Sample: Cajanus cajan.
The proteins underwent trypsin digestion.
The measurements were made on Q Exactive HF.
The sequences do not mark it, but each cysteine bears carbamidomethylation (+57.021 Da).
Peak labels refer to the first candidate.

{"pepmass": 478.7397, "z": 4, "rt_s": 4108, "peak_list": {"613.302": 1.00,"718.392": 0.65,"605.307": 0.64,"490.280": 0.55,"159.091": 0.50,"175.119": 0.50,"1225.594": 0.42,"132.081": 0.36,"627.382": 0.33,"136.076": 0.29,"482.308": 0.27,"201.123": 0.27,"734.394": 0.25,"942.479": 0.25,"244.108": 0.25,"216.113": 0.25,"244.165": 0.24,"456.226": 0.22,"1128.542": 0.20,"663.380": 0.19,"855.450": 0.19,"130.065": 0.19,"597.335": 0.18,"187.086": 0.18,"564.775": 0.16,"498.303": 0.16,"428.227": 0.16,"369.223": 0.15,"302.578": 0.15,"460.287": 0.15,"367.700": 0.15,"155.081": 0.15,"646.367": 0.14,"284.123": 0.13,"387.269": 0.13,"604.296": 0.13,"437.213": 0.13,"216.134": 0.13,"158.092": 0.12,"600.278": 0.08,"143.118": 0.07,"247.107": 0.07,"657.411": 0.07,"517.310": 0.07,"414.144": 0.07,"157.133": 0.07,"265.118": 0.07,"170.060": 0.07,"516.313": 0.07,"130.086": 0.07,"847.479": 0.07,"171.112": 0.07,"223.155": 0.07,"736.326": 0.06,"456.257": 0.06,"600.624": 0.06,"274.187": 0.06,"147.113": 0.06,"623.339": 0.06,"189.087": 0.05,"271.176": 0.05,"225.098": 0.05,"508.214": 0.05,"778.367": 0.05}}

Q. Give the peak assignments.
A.
175.119,y1 +R
490.280,y4 +AML
605.307,y5 +D
718.392,y6 +L
855.450,y7 +H
428.227,y7(2+)
942.479,y8 +S
1128.542,y10 +GE
564.775,y10(2+)
1225.594,y11 +P
613.302,y11(2+)
171.112,b2 +LG
158.092,y1-NH3
271.176,y2-NH3
604.296,y11-H2O(2+)
143.118,a2
155.081,internal-PG
216.113,internal-GW-CO
216.134,internal-SK
225.098,internal-SH
244.108,internal-GW
284.123,internal-PGE
437.213,internal-HLDA
508.214,internal-PGESH
159.091,imm. W

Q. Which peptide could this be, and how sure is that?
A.
- LGWDSKPGESHLDAMLR, probability 99%

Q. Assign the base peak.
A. m/z 613.302 represents y11(2+), namely the last 11 residues (PGESHLDAMLR), charge 2+.

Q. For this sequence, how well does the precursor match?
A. With a calculated m/z of 478.7400, the error comes to -0.6 ppm.

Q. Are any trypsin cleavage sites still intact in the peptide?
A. Count: 0.